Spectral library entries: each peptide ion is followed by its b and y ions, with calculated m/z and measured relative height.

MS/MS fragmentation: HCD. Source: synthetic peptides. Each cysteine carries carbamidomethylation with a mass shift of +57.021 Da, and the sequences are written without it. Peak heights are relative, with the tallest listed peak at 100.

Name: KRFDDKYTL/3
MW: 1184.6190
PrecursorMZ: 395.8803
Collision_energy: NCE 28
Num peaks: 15
132.102 100 y1
233.150 40 y2
274.153 9 b4^2
395.714 30 b6^2
396.213 44 y3
451.219 5 y7^2
477.246 52 b7^2
524.308 7 y4
527.769 30 b8^2
529.269 33 y8^2
547.299 14 b4
639.335 10 y5
662.326 54 b5
754.362 4 y6
790.421 20 b6

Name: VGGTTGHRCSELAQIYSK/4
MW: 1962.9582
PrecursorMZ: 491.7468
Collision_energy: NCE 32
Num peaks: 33
147.113 44 y1
157.097 21 b2
199.108 7 y3^2
214.119 2 b3
234.145 86 y2
355.198 2 y6^2
381.505 10 b11^3
397.208 84 y3
419.200 2 b12^3
442.879 2 b13^3
463.717 2 b9^2
473.235 2 b6
507.233 12 b10^2
510.292 51 y4
550.607 10 y14^3
571.754 100 b11^2
584.290 16 y15^3
603.297 17 y16^3
610.294 16 b7
622.304 88 y17^3
628.296 49 b12^2
638.351 33 y5
663.815 36 b13^2
677.843 13 y11^2
709.388 40 y6
727.844 18 b14^2
746.372 15 y12^2
766.395 11 b8
774.883 34 y13^2
822.472 16 y7
825.407 30 y14^2
875.931 5 y15^2
1142.501 3 b11

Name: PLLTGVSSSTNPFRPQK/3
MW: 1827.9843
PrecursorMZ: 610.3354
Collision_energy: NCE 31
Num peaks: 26
147.113 73 y1
211.144 100 b2
324.228 18 b3
372.224 20 y3
386.727 20 y6^2
443.748 9 y7^2
482.297 6 b5
494.272 11 y8^2
528.325 9 y4
537.788 32 y9^2
581.366 9 b6
624.820 19 y11^2
668.398 8 b7
674.354 14 y12^2
675.394 17 y5
702.865 31 y13^2
753.389 67 y14^2
755.430 17 b8
772.446 87 y6
809.931 67 y15^2
866.473 20 y16^2
886.489 24 y7
987.537 11 y8
1074.569 17 y9
1161.601 9 y10
1248.633 22 y11

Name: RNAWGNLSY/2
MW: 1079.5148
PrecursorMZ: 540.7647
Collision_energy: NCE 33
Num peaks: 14
182.081 60 y1
264.638 2 b4^2
269.113 45 y2
271.151 3 b2
293.148 1 b5^2
342.188 9 b3
350.170 3 b6^2
406.712 8 b7^2
450.228 4 b8^2
528.268 20 b4
585.289 15 b5
699.332 100 b6
812.416 42 b7
899.448 26 b8

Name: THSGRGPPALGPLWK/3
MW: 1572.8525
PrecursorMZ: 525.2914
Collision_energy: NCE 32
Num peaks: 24
147.113 18 y1
239.114 40 b2
298.649 3 b6^2
326.146 3 b3
333.192 23 y2
347.175 7 b7^2
395.701 2 b8^2
431.220 12 b9^2
487.762 5 b10^2
516.273 30 b11^2
543.329 5 y4
564.799 11 b12^2
600.350 12 y5
621.341 11 b13^2
624.864 9 y12^2
668.380 100 y13^2
713.434 5 y6
736.910 3 y14^2
784.472 3 y7
861.433 4 b9
881.524 5 y8
974.517 4 b10
1031.538 12 b11
1241.675 3 b13

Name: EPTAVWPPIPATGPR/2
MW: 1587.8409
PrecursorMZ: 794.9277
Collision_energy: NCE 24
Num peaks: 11
399.187 5 b4
453.264 10 y9^2
498.256 19 b5
546.303 5 y10^2
598.331 7 y6
684.335 27 b6
781.388 2 b7
808.468 7 y8
905.520 100 y9
1091.600 34 y10
1190.668 5 y11